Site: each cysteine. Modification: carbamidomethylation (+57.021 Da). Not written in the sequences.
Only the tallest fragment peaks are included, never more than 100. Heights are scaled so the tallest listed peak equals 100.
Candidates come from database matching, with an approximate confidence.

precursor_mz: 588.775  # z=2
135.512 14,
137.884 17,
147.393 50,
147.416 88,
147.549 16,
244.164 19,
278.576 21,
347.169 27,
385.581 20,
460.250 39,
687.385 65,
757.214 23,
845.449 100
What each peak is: 347.169 (y3), 460.250 (y4), 687.385 (y6), 845.449 (y8)
Candidate peptides:
- NGCSANLIGDR 90%
Chemical formula: C45H77N17O18S
Cleavages seen: 4 of 10
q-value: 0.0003
Precursor neutral mass: 1175.535 Da
Residues the ladder does not order: N1-C3, S4-A5, N6-L7, G9-R11

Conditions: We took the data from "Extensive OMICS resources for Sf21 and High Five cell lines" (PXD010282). The study's record names Spodoptera frugiperda and Trichoplusia ni. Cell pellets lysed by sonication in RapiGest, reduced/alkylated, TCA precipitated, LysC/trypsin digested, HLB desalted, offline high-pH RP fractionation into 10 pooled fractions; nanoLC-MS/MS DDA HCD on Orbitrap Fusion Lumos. Conditions of this sample: strain: High Five; material: cells; extract: tryptic peptides, high pH reversed-phase prefractionated; method: MaxQuant Andromeda peak list, HCD FTMS. Digestion was done with trypsin. Fragment m/z values are singly charged equivalents where a charge could be assigned, and as recorded otherwise.